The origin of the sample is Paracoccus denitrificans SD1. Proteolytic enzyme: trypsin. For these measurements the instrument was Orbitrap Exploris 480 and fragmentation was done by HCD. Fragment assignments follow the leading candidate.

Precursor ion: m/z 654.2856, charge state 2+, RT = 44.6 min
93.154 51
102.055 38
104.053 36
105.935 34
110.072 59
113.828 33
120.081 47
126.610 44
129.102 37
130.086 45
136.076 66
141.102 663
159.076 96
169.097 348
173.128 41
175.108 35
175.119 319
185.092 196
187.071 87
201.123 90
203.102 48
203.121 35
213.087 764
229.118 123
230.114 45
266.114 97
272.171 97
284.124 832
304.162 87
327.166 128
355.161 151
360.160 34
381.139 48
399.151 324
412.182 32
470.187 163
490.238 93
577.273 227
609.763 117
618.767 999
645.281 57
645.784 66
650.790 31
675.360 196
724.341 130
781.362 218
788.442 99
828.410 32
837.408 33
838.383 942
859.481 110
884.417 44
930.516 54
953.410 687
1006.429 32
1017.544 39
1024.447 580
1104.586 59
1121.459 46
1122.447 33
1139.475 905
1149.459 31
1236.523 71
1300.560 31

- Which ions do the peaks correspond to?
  {"y11(2+)": 618.767, "y7": 838.383, "y10": 1139.475, "b3": 284.124, "int(PD)": 213.087, "y8": 953.410, "a2": 141.102, "y9": 1024.447, "b2": 169.097, "int(PDAD)": 399.151, "y1": 175.119, "y4": 577.273, "y6": 781.362, "int(PD-CO)": 185.092, "b5": 470.187, "b4": 355.161, "y5": 724.341, "a4": 327.166, "y11-H2O(2+)": 609.763, "b3-H2O": 266.114, "int(DA-CO)": 159.076, "y3": 490.238, "int(DA)": 187.071, "y2": 304.162, "y11": 1236.523, "p-H2O(2+) isotope": 645.784, "p-H2O(2+)": 645.281, "Imm-F": 120.081, "y10-H2O": 1121.459, "Imm-E": 102.055, "y10-NH3": 1122.447, "y9-H2O": 1006.429}

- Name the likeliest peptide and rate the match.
  1. APDADGGFSWER: 99%

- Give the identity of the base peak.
  That peak, m/z 618.767, is y11(2+): the last 11 residues (PDADGGFSWER), charge 2+.

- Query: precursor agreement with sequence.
  Calc. m/z 654.2862, error -0.9 ppm.

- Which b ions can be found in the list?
  b2, b3, b4 and b5.